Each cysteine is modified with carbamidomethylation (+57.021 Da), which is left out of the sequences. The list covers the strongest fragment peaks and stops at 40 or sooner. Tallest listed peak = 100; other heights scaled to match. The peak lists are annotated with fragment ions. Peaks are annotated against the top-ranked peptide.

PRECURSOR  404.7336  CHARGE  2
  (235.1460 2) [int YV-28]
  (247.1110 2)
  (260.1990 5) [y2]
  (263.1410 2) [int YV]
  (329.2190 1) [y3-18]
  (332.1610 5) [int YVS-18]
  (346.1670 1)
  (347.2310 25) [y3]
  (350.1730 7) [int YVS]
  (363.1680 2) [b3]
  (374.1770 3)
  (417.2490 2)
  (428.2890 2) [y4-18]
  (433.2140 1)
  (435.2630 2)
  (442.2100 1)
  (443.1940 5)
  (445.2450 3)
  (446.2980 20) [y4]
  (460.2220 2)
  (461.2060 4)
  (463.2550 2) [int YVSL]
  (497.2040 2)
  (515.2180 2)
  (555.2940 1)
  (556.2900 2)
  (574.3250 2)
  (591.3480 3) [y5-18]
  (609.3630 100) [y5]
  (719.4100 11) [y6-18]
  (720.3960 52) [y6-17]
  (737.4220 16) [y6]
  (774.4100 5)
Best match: AQYVSLK
Est. probability: 0.99
Mods: none; Explained intensity: 87%; Cleavages seen: 5 of 6; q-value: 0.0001; Measured neutral mass: 807.453 Da

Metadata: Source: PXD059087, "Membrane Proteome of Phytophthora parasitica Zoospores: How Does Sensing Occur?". Sample species: Phytophthora nicotianae. Conditions of this sample: material: zoospore flagella membrane fraction; time: zoospore stage; medium: V8 liquid medium, then 2% water agar for 7 days, zoospores released in water; extract: membrane-enriched (Mem-PER), SDS-PAGE gel band in-gel tryptic digest. Proteins were proteolysed with trypsin. Analysis was carried out on timsTOF Pro.